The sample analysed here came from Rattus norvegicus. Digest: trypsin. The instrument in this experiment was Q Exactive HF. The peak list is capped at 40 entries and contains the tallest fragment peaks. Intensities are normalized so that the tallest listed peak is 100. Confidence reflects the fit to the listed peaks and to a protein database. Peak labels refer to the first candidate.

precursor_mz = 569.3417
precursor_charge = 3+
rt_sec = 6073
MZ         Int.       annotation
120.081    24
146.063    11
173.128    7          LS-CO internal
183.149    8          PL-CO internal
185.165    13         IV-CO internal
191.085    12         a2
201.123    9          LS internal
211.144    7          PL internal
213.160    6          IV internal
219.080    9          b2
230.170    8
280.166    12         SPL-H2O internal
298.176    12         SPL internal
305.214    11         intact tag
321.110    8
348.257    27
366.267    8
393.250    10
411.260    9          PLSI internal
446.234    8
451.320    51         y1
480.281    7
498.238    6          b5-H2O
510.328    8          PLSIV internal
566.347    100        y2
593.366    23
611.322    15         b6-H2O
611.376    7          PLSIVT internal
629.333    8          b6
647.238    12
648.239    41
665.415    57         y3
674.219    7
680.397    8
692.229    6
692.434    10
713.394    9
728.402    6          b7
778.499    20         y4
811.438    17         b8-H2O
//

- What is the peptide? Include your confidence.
  MSPLSIVTVLVDK(tmtpro)
ID confidence: 0.99